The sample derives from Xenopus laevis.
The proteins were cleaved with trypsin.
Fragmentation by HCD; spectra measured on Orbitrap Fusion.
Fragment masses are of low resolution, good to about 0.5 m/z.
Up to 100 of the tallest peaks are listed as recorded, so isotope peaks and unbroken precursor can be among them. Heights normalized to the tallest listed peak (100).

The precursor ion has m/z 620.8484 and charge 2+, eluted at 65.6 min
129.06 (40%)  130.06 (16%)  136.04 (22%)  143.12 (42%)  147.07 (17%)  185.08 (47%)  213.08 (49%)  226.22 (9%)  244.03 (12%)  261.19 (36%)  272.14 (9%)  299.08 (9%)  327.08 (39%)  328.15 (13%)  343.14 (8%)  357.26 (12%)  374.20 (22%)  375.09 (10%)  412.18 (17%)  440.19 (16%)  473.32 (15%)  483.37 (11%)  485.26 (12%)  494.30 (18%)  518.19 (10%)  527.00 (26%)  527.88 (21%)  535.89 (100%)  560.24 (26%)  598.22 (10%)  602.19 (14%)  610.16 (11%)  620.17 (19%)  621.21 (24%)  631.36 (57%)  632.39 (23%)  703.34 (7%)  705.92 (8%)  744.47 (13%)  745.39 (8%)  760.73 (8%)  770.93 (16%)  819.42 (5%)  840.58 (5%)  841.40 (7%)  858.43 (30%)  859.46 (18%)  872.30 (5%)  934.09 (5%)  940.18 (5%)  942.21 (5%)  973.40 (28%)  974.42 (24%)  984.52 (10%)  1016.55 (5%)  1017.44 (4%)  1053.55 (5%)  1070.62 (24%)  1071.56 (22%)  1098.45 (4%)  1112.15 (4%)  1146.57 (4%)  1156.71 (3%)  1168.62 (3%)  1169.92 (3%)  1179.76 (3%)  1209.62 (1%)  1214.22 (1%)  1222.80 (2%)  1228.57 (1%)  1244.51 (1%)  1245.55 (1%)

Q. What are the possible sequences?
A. GLPDNIASVLNK
Chance of being right: 0.99

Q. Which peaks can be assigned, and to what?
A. y1-H2O (129.06) | a2 (143.12) | y1 (147.07) | y2-NH3 (244.03) | y2 (261.19) | y3-NH3 (357.26) | y3 (374.20) | y4 (473.32) | y10++ (535.89) | y5 (560.24) | b6 (610.16) | y6 (631.36) | y6 isotope (632.39) | y7 (744.47) | y7 isotope (745.39) | y8-H2O (840.58) | y8-NH3 (841.40) | y8 (858.43) | y8 isotope (859.46) | y9 (973.40) | y10-NH3 (1053.55) | y10 (1070.62)

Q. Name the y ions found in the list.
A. y1, y2, y3, y4, y5, y6, y7, y8, y9 and y10.

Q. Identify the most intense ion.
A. The signal at m/z 535.89 is annotated y10++: the last 10 residues (PDNIASVLNK), charge 2+.

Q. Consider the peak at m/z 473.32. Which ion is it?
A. m/z 473.32 is due to y4, that is, the last 4 residues (VLNK), charge 1+.

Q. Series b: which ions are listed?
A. b6.